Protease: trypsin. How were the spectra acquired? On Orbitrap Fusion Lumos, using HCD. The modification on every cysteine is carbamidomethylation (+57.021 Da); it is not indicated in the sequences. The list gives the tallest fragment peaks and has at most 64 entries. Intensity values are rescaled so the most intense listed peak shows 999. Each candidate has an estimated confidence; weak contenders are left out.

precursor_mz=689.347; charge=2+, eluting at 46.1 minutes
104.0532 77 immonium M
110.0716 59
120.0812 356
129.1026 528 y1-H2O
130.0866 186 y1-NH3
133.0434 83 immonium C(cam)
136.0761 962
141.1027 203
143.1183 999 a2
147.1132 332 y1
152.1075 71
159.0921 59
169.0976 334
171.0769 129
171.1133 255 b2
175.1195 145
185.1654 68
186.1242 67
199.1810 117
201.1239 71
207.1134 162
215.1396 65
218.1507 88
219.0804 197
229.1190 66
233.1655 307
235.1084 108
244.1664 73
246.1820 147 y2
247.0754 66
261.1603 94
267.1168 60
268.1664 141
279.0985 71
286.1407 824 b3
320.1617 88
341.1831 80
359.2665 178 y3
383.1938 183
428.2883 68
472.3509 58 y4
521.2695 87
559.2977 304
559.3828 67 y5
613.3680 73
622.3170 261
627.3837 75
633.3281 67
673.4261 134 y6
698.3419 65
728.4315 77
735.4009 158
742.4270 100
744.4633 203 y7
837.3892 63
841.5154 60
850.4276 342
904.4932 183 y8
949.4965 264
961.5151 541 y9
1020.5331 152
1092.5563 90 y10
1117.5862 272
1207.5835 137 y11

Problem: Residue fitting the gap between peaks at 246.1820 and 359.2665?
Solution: The residue matching the gap of 113.0845 is leucine or isoleucine (L/I), residue mass 113.0841.

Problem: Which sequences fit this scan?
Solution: GIDMGCANSILVK (prob. 0.99)
Probably mixed in: IFPAVDITASSTR (2+, m/z 689.37): y1 175.1195, b2 261.1603, y5 521.2695, y6 622.3170, y7 735.4009, y8 850.4276, y9 949.4965, y10 1020.5331, y11 1117.5862